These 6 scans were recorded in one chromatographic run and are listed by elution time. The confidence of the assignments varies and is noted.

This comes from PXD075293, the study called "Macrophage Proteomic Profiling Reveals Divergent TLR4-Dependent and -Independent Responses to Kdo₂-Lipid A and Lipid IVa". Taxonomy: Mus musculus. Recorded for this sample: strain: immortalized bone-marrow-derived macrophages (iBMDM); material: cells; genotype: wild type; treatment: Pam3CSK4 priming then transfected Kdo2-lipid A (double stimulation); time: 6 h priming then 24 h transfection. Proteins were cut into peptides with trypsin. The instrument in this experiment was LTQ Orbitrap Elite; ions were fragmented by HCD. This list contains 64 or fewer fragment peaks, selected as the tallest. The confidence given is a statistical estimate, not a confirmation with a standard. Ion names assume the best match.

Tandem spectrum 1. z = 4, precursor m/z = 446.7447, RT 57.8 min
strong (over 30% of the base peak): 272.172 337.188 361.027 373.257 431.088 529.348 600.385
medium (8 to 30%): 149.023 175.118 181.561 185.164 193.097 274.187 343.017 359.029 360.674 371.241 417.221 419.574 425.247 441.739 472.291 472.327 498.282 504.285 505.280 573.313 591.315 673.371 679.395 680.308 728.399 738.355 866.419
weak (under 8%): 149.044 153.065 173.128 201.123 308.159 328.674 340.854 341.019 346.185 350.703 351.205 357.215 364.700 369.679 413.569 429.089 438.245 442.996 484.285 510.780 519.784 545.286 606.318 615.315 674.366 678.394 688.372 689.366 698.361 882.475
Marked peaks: 175.118 (y1) | 272.172 (y2) | 371.241 (y3) | 472.291 (y4) | 688.372 (y6) | 615.315 (b5) | 308.159 (b5^2) | 728.399 (b6) | 364.700 (b6^2) | 882.475 (b8) | 441.739 (b8^2) | 498.282 (b9^2) | 606.318 (b11^2) | 519.784 (y10-H2O^2) | 698.361 (b13-H2O^2)
Top candidate: K[Carbamidomethyl]GEKDIPGLTDTTVPR - less likely; else KGEK[Carbamidomethyl]DIPGLTDTTVPR - less likely; else [Carbamidomethyl]-KGEKDIPGLTDTTVPR - less likely; else KGE[Carbamidomethyl]KDIPGLTDTTVPR - less likely
Observed mass: 1782.950 Da

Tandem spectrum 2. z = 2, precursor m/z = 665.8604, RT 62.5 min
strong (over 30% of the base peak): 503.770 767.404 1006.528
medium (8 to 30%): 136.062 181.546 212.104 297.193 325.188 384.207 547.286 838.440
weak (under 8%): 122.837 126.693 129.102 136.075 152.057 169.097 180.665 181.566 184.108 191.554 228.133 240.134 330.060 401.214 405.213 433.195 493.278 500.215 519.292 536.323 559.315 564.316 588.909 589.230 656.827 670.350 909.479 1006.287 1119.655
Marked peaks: 401.214 (y3) | 670.350 (y6) | 767.404 (y7) | 384.207 (y7^2) | 838.440 (y8) | 909.479 (y9) | 1006.528 (y10) | 503.770 (y10^2) | 212.104 (b2) | 325.188 (b3) | 493.278 (b5) | 564.316 (b6) | 184.108 (a2) | 297.193 (a3) | 536.323 (a6) | 169.097 (internal PA) | 240.134 (internal PAA)
Top candidate: [Carbamidomethyl]-GPLPAAPPTAPER - more likely than not
Observed mass: 1329.706 Da

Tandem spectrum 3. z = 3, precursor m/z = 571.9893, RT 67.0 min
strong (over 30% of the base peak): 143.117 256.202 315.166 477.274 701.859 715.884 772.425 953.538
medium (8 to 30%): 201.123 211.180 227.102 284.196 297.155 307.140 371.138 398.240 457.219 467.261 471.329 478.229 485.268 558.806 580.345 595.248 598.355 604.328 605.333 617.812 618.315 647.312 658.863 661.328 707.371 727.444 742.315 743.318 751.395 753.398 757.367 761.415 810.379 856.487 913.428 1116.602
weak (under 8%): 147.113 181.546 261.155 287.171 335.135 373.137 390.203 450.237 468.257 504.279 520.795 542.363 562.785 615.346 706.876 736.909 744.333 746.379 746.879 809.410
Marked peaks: 147.113 (y1) | 471.329 (y4) | 542.363 (y5) | 727.444 (y7) | 856.487 (y8) | 953.538 (y9) | 477.274 (y9^2) | 1116.602 (y10) | 558.806 (y10^2) | 615.346 (y11^2) | 658.863 (y12^2) | 715.884 (y13^2) | 772.425 (y14^2) | 284.196 (b2) | 398.240 (b3) | 485.268 (b4) | 598.355 (b5) | 761.415 (b6) | 706.876 (y13-H2O^2) | 707.371 (y13-NH3^2) | 467.261 (b4-H2O) | 580.345 (b5-H2O) | 143.117 (a1) | 256.202 (a2) | 201.123 (internal SL) | 227.102 (internal PE) | 297.155 (internal QAP) | 315.166 (internal INS) | 478.229 (internal NSLY)
Top candidate: [Carbamidomethyl]-LINSLYPEGQAPVKK - highly likely
Formula: C78H128N20O23; Observed mass: 1712.946 Da

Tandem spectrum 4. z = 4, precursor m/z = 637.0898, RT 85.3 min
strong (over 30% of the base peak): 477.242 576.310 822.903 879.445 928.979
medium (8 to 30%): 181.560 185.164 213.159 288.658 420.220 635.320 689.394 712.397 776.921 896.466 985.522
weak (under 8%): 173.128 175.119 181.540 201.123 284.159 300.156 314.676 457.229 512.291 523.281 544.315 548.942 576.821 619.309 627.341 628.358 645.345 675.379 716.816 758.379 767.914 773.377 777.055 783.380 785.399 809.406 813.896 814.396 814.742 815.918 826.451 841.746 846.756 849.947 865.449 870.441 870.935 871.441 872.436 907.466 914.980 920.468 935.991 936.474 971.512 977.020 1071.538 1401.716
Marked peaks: -
Top candidate: no reliable match
Observed mass: 2544.330 Da

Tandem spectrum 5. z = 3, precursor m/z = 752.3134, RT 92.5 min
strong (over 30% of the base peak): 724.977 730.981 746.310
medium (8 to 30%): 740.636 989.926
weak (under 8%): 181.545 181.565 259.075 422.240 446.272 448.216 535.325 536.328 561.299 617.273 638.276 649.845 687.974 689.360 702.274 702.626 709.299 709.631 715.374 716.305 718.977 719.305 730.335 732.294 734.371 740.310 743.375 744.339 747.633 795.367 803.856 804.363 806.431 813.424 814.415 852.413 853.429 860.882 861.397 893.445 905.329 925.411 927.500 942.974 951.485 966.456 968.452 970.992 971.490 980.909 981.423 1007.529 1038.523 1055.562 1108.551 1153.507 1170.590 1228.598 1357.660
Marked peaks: 446.272 (y4) | 561.299 (y5) | 689.360 (y6) | 852.413 (y7) | 966.456 (y8) | 1108.551 (y10) | 638.276 (y11^2) | 730.335 (y13^2) | 803.856 (y14^2) | 860.882 (y15^2) | 925.411 (y16^2) | 617.273 (y16^3) | 989.926 (y17^2) | 709.299 (y18^3) | 980.909 (y17-H2O^2) | 981.423 (y17-NH3^2) | 259.075 (b2-H2O) | 730.981 (precursor-CH4SO^3) | 746.310 (precursor-H2O^3) | 709.631 (y18^3 M+1) | 804.363 (y14^2 M+1)
Top candidate: EM[Oxidation]EENFALEAANYQDTIGR, carrying a calcium ion in place of two protons (+37.947 Da) at an undetermined site - highly likely
Observed mass: 2253.918 Da

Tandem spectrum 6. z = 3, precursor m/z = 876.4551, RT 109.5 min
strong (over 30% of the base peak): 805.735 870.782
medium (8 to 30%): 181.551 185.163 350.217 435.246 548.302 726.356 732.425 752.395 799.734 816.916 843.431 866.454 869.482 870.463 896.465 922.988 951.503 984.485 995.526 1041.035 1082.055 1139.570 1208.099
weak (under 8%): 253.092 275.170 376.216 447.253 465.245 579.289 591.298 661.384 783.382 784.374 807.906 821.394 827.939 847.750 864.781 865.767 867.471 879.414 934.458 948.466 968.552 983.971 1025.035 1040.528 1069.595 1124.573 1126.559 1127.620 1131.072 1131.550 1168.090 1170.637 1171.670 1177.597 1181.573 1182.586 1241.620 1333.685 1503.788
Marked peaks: 275.170 (y2) | 376.216 (y3) | 447.253 (y4) | 548.302 (y5) | 661.384 (y6) | 732.425 (y7) | 869.482 (y8) | 435.246 (y8^2) | 968.552 (y9) | 1069.595 (y10) | 1170.637 (y11) | 1333.685 (y12) | 1503.788 (y14) | 752.395 (y14^2) | 816.916 (y15^2) | 866.454 (y16^2) | 922.988 (y17^2) | 951.503 (y18^2) | 1025.035 (y19^2) | 1082.055 (y20^2) | 1139.570 (y21^2) | 1208.099 (y22^2) | 805.735 (y22^3) | 843.431 (y23^3) | 350.217 (b3) | 465.245 (b4) | 579.289 (b5) | 726.356 (b6) | 783.382 (b7) | 896.465 (b8) | 995.526 (b9) | 1124.573 (b10) | 591.298 (b11^2) | 948.466 (b17^2) | 983.971 (b18^2) | 1040.528 (b19^2) | 1126.559 (b21^2) | 807.906 (y15-H2O^2) | 1131.072 (y21-NH3^2) | 821.394 (b15-H2O^2) | 1168.090 (b22-H2O^2) | 185.163 (a2) | 870.782 (precursor-NH3^3) | 253.092 (internal HD) | 1041.035 (b19^2 M+1)
Top candidate: VIHDNFGIVEGLM[Dioxidation]TTVHAITATQK - highly likely
Formula: C115H187N31O37S; Observed mass: 2626.343 Da